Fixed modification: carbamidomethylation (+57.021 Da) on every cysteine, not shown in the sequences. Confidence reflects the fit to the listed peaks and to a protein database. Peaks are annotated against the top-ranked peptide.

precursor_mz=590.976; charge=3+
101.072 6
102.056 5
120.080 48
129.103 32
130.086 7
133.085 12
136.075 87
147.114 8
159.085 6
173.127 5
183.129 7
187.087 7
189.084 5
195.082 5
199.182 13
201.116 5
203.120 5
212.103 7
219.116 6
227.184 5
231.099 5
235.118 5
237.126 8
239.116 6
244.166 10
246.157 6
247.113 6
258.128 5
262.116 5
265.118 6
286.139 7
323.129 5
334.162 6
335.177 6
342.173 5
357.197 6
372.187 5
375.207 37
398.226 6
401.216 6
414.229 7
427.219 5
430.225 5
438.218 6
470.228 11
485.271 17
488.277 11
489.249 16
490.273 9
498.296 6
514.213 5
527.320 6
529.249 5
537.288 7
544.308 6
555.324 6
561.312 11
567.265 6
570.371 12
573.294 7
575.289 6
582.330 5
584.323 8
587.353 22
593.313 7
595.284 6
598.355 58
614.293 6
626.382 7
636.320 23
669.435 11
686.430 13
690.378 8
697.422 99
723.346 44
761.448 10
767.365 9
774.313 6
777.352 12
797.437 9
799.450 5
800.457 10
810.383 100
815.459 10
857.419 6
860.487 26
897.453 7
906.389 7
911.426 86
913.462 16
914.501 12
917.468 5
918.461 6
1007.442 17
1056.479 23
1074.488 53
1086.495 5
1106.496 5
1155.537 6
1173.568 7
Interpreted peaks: 147.11: y1 +K, 375.21: y3 +PM, 489.25: y4 +N, 636.32: y5 +F, 723.35: y6 +S, 810.38: y7 +S, 911.43: y8 +T, 1074.49: y9 +Y, 1173.57: y10 +V, 372.19: b4, 485.27: b5 +I, 598.36: b6 +L, 697.42: b7 +V, 860.49: b8 +Y, 129.10: y1-H2O, 130.09: y1-NH3, 357.20: y3-H2O, 1056.48: y9-H2O, 1155.54: y10-H2O, 120.08: b3-H2O 2+, 212.10: NP internal, 262.12: FN internal, 265.12: YT internal, 286.14: GDI internal, 136.08: immonium Y
Candidate: AKGDILVYTSSFNPMK (firm)
Modified residues: none | Theoretical neutral mass: 1769.9022 Da | Bonds covered: 11 of 15 | Protein: Glutathione reductase (E5676_scaffold434G002600, A0A5A7U178) | Taxon: Cucumis melo | Precursor neutral mass: 1769.906 Da

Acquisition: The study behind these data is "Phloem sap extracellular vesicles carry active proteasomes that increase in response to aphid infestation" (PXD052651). This one is from Cucumis melo var. momordica. The sample: material: phloem sap extracellular vesicles. Digest: trypsin. Acquisition instrument: TripleTOF 5600.